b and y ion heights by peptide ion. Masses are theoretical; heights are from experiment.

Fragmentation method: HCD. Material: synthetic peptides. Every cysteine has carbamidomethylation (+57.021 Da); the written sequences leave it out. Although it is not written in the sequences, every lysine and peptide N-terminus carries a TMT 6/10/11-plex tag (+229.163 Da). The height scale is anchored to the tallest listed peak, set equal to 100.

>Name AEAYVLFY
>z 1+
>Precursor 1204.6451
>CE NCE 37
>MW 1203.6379
Ion m/z  Abund (%)  label
301.207  13  b1
329.150  1  y2
430.250  50  b2
501.287  76  b3
664.350  100  b4
763.419  39  b5
876.503  10  b6
$$$$

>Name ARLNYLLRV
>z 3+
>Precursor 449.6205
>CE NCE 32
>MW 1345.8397
Ion m/z  Abund (%)  label
118.086  11  y1
229.158  29  b2++
250.681  3  y4++
274.187  12  y2
301.207  9  b1
332.213  4  y5++
342.721  17  b4++
387.271  90  y3
424.253  50  b5++
480.795  100  b6++
500.355  60  y4
537.337  84  b7++
663.419  30  y5
777.462  17  y6
890.546  9  y7
960.583  7  b6
$$$$

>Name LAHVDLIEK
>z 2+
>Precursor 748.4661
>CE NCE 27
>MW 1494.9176
Ion m/z  Abund (%)  label
343.254  100  b1
376.276  62  y1
414.291  62  b2
505.318  33  y2
541.824  8  y7++
551.350  42  b3
618.402  18  y3
650.419  36  b4
731.486  67  y4
765.446  72  b5
846.513  44  y5
878.530  11  b6
945.582  23  y6
991.614  16  b7
1082.641  29  y7
1120.656  17  b8
1153.678  29  y8
$$$$

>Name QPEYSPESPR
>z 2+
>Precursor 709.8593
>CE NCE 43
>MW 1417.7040
Ion m/z  Abund (%)  label
175.119  22  y1
272.172  25  y2
358.229  100  b1
359.204  37  y3
455.282  2  b2
488.246  1  y4
584.324  19  b3
585.299  15  y5
672.331  7  y6
747.387  11  b4
834.419  13  b5
835.394  20  y7
964.437  4  y8
1060.515  3  b7
1061.490  36  y9
1147.547  1  b8
$$$$

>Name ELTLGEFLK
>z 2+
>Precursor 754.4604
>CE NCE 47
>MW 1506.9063
Ion m/z  Abund (%)  label
359.213  100  b1
376.276  36  y1
472.297  38  b2
489.360  13  y2
573.345  30  b3
636.428  8  y3
686.429  7  b4
743.450  12  b5
765.471  2  y4
822.492  5  y5
872.493  11  b6
935.576  2  y6
1019.561  3  b7
1036.624  2  y7
$$$$